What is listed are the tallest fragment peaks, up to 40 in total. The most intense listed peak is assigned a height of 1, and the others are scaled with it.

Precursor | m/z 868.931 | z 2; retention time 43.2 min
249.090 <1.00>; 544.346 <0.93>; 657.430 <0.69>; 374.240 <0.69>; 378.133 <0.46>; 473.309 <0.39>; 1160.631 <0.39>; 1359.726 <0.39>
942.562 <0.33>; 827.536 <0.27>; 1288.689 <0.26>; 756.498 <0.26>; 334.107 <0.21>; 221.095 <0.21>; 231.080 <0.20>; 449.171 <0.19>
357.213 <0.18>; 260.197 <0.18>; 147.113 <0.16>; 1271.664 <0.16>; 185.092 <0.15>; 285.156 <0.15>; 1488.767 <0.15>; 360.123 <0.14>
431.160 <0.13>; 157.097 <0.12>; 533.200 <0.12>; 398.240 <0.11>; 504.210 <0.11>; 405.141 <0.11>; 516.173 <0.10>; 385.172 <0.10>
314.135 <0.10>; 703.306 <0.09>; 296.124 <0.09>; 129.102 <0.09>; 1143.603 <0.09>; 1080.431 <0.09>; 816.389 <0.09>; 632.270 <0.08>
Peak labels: [(249.090, "b2"), (544.346, "y5"), (657.430, "y6"), (374.240, "y3"), (378.133, "b3"), (473.309, "y4"), (1160.631, "y10"), (1359.726, "y12"), (942.562, "y9"), (827.536, "y8"), (1288.689, "y11"), (756.498, "y7"), (221.095, "a2"), (231.080, "b2-H2O"), (449.171, "b4"), (357.213, "y3-NH3"), (260.197, "y2"), (147.113, "y1"), (1271.664, "y11-NH3"), (185.092, "b2-CH4SO"), (285.156, "int AVN"), (1488.767, "y13"), (360.123, "b3-H2O"), (431.160, "b4-H2O"), (533.200, "int AQW[+31.9898]D"), (398.240, "int IAVN"), (504.210, "int W[+31.9898]DAV"), (405.141, "int W[+31.9898]DA"), (385.172, "b4-CH4SO"), (314.135, "b3-CH4SO"), (129.102, "y1-H2O"), (1143.603, "y10-NH3"), (1080.431, "b9")]
Shortlist:
1. M[+15.9949]TEAQW[+31.9898]DAVIAVNLK (confidence 90%)
Modified residues: oxidation on M1 and dioxidation on W6; Molecular formula: C75H121N19O26S; Calculated mass: 1735.8451 Da; Cleavages seen: 13 of 14; Organism: Prevotella intermedia

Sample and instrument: Organism(s): Prevotella intermedia ATCC 25611 = DSM 20706. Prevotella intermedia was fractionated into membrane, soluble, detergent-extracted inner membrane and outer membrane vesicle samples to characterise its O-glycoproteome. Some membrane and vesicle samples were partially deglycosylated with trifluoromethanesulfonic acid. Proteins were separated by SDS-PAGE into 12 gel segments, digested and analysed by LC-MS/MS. Sample conditions: strain: ATCC 25611. Peptides were generated by digestion with trypsin. The measurements used Orbitrap Fusion Lumos as the mass spectrometer and HCD for fragmentation.